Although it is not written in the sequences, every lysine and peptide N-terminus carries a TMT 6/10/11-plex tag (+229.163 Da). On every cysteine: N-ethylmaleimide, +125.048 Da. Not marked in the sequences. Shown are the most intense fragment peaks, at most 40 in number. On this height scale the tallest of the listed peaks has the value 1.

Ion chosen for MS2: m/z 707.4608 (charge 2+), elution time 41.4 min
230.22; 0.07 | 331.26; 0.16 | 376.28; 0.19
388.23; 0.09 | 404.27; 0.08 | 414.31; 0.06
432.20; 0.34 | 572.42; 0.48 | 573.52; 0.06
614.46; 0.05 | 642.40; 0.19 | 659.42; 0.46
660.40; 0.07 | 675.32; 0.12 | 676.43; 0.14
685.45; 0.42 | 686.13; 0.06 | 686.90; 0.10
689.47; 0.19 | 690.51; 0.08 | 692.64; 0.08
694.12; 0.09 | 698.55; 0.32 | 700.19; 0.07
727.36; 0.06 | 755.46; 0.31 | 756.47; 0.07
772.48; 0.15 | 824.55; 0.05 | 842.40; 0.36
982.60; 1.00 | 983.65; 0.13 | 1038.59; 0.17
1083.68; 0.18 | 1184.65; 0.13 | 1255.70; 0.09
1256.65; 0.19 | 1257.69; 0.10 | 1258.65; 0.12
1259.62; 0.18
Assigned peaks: 982.60 is y(7), 572.42 is y(3), 659.42 is y(4), 842.40 is b(6), 432.20 is b(2), 698.55 is p-18^2, 755.46 is b(5), 376.28 is y(1), 642.40 is b(4), 1083.68 is y(8), 1038.59 is b(8), 331.26 is b(1), 772.48 is y(5), 983.65 is y(7) iso1, 404.27 is a(2), 660.40 is y(4) iso1, 756.47 is b(5) iso1, 414.31 is b(2)-18, 573.52 is y(3) iso1, 824.55 is b(6)-18, 614.46 is a(4)
Rank 1: TTPLLSPVK, very high
Modified residues: only the fixed ones
Calculated monoisotopic mass: 1412.9008 Da
Error: +4.4 ppm
Protein: Ankyrin repeat and LEM domain-containing protein 2 (Ankle2, Q6P1H6)
Protein positions: 270-278
Organism: Mus musculus
Residues the ladder does not order: P3-L4, P7-V8

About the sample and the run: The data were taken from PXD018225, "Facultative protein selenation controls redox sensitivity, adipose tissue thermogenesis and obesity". Sample origin: Mus musculus. Digestion of the proteins employed trypsin. Instrument = LTQ Orbitrap Velos; fragmentation = CID. Fragment m/z values are accurate only to about 0.5.